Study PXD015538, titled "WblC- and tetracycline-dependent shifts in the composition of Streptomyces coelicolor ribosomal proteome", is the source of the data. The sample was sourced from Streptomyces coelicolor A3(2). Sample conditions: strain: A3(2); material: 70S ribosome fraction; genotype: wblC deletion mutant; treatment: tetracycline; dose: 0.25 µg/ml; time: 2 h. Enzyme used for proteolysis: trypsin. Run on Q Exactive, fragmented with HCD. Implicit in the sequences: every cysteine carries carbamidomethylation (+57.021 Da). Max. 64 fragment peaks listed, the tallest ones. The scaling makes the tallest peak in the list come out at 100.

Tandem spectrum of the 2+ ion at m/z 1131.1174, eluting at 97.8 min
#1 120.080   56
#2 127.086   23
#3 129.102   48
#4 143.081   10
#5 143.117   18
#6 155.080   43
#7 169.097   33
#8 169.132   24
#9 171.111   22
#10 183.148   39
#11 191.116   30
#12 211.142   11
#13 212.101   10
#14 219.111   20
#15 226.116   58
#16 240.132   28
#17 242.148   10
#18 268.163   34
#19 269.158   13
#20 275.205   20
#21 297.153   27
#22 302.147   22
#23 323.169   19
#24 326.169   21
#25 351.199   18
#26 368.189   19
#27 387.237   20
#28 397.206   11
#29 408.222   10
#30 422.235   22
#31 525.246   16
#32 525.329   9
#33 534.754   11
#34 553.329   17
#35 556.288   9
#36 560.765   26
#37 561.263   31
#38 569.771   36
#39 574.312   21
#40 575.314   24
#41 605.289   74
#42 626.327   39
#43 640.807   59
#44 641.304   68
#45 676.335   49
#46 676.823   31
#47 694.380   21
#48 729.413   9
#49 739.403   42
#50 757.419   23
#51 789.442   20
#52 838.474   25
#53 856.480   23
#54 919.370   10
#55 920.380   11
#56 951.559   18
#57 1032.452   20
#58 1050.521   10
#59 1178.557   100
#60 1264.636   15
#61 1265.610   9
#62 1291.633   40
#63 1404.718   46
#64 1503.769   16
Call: FGPLGTALVIIPTYNEAENIK via the M+1 peak
Est. probability: 90%
Other candidates: none close
Calculated monoisotopic mass: 2259.2151 Da
Bond coverage: 6 of 20
Source protein: Glycosyl transferase (SCO1423, Q9RKY2)
Residues: 17-37
Taxon: Streptomyces coelicolor
Residues the ladder does not order: F1-P3, L4-L8, P12-E16, A17-K21
Fragment assignments: 574.312 is y5, 1178.557 is y10, 1291.633 is y11, 1404.718 is y12, 1503.769 is y13, 302.147 is b3, 757.419 is b8, 856.480 is b9, 129.102 is y1-H2O, 626.327 is b7-H2O, 739.403 is b8-H2O, 838.474 is b9-H2O, 951.559 is b10-H2O, 268.163 is GPL internal, 553.329 is PLGTAL internal, 120.080 is imm. F, 575.314 is y5 isotope